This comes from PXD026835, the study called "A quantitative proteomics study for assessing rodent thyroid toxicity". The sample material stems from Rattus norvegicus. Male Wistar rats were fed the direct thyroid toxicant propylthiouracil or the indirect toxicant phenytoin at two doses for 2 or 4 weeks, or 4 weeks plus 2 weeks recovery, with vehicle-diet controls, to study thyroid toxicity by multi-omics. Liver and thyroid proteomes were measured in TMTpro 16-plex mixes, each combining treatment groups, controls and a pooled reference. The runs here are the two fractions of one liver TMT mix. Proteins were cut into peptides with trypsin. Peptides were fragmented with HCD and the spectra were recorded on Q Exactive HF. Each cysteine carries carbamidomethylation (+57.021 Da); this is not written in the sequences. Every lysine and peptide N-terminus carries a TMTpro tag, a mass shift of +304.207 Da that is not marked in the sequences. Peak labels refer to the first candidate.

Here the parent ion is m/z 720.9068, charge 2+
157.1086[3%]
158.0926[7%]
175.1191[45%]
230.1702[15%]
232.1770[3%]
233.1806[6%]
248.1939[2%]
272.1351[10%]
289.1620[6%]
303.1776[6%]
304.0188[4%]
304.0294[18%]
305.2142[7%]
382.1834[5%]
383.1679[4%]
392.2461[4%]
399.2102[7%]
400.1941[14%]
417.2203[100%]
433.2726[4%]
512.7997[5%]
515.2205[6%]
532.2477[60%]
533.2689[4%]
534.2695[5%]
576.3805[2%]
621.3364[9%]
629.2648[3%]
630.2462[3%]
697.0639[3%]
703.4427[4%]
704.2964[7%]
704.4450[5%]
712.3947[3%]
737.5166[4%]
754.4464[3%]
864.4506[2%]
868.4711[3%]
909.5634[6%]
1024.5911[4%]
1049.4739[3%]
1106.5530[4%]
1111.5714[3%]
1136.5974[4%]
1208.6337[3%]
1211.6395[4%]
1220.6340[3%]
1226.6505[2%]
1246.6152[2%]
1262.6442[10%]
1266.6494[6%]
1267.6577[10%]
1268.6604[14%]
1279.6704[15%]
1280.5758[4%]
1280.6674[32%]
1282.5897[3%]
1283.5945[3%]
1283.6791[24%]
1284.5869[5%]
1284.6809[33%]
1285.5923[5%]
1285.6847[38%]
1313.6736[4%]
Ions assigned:
m/z 157.11: y1-H2O
m/z 158.09: y1-NH3
m/z 175.12: y1
m/z 272.14: y2-NH3
m/z 289.16: y2
m/z 305.21: cleaved tag
m/z 399.21: y3-H2O
m/z 400.19: y3-NH3
m/z 417.22: y3
m/z 512.80: b4++
m/z 515.22: y4-NH3
m/z 532.25: y4
m/z 629.26: y5-H2O
m/z 630.25: y5-NH3
m/z 704.30: y6
m/z 712.39: precursor-NH3++
m/z 737.52: b1
m/z 909.56: b3
m/z 1024.59: b4
Proposed peptide: KGDDQNR
How sure: near certain, 99%
Other possibilities: none
Formula: C47[13C]14H103N15[15N]4O20
Monoisotopic mass: 1439.7978 Da
From protein: T-complex protein 1 subunit gamma (Cct3, Q6P502)
Taxon: Rattus norvegicus